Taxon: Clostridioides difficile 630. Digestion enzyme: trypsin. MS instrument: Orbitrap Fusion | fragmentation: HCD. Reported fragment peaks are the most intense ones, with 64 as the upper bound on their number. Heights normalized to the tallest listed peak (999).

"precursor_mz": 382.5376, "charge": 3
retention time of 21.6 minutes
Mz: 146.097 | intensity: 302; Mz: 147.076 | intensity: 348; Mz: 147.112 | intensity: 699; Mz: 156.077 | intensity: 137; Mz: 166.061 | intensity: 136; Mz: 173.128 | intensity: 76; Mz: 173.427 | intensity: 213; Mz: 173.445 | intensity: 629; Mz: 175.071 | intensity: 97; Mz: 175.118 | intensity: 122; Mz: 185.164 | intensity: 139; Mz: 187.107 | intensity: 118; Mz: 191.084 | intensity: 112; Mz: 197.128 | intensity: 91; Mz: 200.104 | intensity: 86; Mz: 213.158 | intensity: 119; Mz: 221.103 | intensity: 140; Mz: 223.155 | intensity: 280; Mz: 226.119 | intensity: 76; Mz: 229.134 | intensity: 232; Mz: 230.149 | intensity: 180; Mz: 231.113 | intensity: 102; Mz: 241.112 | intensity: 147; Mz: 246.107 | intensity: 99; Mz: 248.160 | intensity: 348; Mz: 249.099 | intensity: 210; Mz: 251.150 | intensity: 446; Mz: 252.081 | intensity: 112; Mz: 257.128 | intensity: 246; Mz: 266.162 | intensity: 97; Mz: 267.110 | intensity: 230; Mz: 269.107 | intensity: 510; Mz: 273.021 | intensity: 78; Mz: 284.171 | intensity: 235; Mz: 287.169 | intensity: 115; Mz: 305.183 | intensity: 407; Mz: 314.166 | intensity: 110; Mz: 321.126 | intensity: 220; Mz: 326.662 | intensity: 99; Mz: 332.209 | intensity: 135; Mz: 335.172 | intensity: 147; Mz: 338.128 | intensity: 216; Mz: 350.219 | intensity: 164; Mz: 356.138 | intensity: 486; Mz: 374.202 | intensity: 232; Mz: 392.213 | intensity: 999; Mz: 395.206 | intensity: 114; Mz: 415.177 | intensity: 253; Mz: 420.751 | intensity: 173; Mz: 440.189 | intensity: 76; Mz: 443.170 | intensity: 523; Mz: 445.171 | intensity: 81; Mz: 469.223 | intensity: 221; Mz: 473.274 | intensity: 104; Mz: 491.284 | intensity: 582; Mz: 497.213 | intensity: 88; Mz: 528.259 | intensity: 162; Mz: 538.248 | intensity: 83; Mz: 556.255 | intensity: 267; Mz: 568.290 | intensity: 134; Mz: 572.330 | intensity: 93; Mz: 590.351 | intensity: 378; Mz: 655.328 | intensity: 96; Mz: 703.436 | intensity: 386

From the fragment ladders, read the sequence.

Given a precursor m/z of 382.5376 and a charge of 3+, the neutral mass equals 1144.591 Da.

The y series goes from the C-terminus, and its starting value is water plus a proton (19.018):
y1 147.112: +128.094 = K
y2 248.160: +101.048 = T
y3 305.183: +57.023 = G
y4 392.213: +87.030 = S
y5 491.284: +99.071 = V
y6 590.351: +99.067 = V
y7 703.436: +113.085 = L/I
Spacing between the final y ion and MH+: 442.16 = a gap that this step does not resolve

The b-ion series, read from the N-terminus, with a start of 1.007 (one proton):
b2 175.071: +174.064 = a gap consistent with A + C, or S + S
b4 443.170: +268.099 = a gap consistent with H + M
b5 556.255: +113.085 = L/I
b6 655.328: +99.073 = V

The steps fix (174.064 Da)(268.099 Da)LVVSGTK, where a mass stands for residues that they leave open. L stands for leucine or isoleucine, which have the same mass.

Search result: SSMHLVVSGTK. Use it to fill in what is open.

Gap 174.064 -> SS (174.064)
Gap 268.099 -> MH (268.099)
The peptide's calculated mass is 1144.591 Da.

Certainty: confident, 99%
Fragment matches: 147.076: a2, 147.112: y1, 175.071: b2, 185.164: LV-CO internal, 187.107: VS internal, 213.158: LV internal, 223.155: HL-CO internal, 230.149: y2-H2O, 241.112: MH-CO internal, 246.107: SGT internal, 248.160: y2, 251.150: HL internal, 269.107: MH internal, 287.169: y3-H2O, 305.183: y3, 338.128: SMH-H2O internal, 350.219: HLV internal, 356.138: SMH internal, 374.202: y4-H2O, 392.213: y4, 415.177: a4, 420.751: y8 2+, 443.170: b4, 469.223: SMHL internal, 473.274: y5-H2O, 491.284: y5, 528.259: a5, 538.248: b5-H2O, 556.255: b5, 590.351: y6, 655.328: b6, 703.436: y7